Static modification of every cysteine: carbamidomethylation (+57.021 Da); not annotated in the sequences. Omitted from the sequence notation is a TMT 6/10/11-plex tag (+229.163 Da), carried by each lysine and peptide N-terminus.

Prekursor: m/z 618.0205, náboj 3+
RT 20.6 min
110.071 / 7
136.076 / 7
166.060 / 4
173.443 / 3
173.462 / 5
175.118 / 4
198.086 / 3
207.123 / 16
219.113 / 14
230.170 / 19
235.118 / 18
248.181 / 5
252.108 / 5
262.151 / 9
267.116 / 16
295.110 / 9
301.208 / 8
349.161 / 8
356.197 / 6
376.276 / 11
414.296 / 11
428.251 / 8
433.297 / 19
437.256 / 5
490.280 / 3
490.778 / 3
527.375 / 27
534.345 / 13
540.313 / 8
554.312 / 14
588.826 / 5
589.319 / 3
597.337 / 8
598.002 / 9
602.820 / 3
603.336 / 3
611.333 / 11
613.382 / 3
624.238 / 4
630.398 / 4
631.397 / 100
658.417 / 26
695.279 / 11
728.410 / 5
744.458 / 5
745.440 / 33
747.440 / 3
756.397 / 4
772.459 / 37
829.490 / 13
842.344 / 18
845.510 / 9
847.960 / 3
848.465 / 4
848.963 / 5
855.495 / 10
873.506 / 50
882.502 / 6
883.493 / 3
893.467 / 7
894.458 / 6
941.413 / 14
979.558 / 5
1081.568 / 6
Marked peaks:
376.276 → y1 +K
433.297 → y2 +G
534.345 → y3 +T
631.397 → y4 +P
745.440 → y5 +N
882.502 → y6 +H
979.558 → y7 +P
490.280 → y7(2+)
301.208 → b1 +A
414.296 → b2 +I
527.375 → b3 +L
658.417 → b4 +M
772.459 → b5 +N
873.506 → b6 +T
554.312 → b8(2+) +PH
611.333 → b9(2+) +N
613.382 → y4-18
728.410 → y5-17
588.826 → y9-18(2+)
855.495 → b6-18
602.820 → b9-17(2+)
744.458 → a5
845.510 → a6
207.123 → internal PH-28
235.118 → internal PH
252.108 → internal HN
349.161 → internal PHN
110.071 → Imm-H
230.170 → intact tag
490.778 → y7(2+) iso1
Plausible peptides:
#1 AILMNTPHNPTGK (confidence 99%)
Modifications: only the fixed ones
Precursor error: -2.5 ppm
Matched intensity: 68%

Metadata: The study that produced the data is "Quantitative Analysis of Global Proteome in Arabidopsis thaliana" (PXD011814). The analysed material came from Arabidopsis thaliana. Conditions of this sample: material: seedling. Digestion: trypsin. Data were collected with HCD fragmentation on Q Exactive.